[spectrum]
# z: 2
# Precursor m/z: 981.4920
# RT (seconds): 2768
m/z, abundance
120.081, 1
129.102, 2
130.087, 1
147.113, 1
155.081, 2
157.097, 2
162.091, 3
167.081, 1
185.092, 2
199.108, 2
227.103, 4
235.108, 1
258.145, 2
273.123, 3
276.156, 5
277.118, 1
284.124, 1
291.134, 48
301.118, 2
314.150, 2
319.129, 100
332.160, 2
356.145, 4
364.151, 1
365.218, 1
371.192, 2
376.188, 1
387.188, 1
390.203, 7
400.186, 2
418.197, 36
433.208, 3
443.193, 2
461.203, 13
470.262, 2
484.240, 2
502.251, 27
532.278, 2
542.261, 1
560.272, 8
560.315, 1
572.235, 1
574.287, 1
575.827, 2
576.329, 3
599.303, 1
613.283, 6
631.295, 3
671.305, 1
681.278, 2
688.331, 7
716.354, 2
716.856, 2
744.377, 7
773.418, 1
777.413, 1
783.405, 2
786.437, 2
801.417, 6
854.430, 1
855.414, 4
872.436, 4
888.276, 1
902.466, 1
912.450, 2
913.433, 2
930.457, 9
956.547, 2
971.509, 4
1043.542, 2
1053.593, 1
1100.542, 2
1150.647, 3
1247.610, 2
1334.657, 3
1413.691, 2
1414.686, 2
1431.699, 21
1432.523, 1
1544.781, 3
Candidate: (+26.02)-EYVLPSFEVQLEPEEK (strong, 90%)
Modified residues: an acetaldehyde adduct on the N-terminus
Matched intensity: 84%
Backbone bonds with an ion: 13 of 15
Protein: Complement C3 (C3, Q2UVX4)
Residues whose order the peaks leave open: E1-Y2, P13-E14
Peak labels:
| m/z | ion |
|---|---|
| 147.11 | y1 |
| 276.16 | y2 |
| 502.25 | y4 |
| 631.30 | y5 |
| 744.38 | y6 |
| 872.44 | y7 |
| 971.51 | y8 |
| 1100.54 | y9 |
| 1247.61 | y10 |
| 1334.66 | y11 |
| 1431.70 | y12 |
| 716.35 | y12++ |
| 1544.78 | y13 |
| 319.13 | b2 |
| 418.20 | b3 |
| 129.10 | y1-H2O |
| 130.09 | y1-NH3 |
| 258.15 | y2-H2O |
| 387.19 | y3-H2O |
| 484.24 | y4-H2O |
| 613.28 | y5-H2O |
| 854.43 | y7-H2O |
| 855.41 | y7-NH3 |
| 542.26 | y9-NH3++ |
| 1413.69 | y12-H2O |
| 1414.69 | y12-NH3 |
| 301.12 | b2-H2O |
| 400.19 | b3-H2O |
| 291.13 | a2 |
| 390.20 | a3 |
| 157.10 | int. PS-CO |
| 167.08 | int. PS-H2O |
| 185.09 | int. PS |
| 199.11 | int. EP-CO |
| 227.10 | int. EP |
| 235.11 | int. SF |
| 277.12 | int. FE |
| 314.15 | int. PSF-H2O |
| 332.16 | int. PSF |
| 356.15 | int. EPE |
| 364.15 | int. SFE |
| 371.19 | int. QLE |
| 376.19 | int. FEV |
| 461.20 | int. PSFE |
| 470.26 | int. EVQL |
| 560.27 | int. PSFEV |
| 688.33 | int. PSFEVQ |
| 120.08 | immonium F |
| 716.86 | y12++ M+1 |

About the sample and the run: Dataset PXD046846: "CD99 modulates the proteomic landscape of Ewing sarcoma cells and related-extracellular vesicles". The sample was sourced from Homo sapiens. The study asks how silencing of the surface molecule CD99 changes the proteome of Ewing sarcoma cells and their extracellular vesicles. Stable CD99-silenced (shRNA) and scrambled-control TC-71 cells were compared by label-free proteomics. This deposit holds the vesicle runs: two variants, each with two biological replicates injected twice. Recorded for this sample: strain: TC-71; material: extracellular vesicles from cell culture medium; health: Ewing sarcoma; medium: IMDM with 10% vesicle-depleted fetal bovine serum; time: 24 h conditioning; extract: RIPA lysate, tryptic digest. Digestion protease: trypsin. The mass spectrometer used for acquisition was Q Exactive.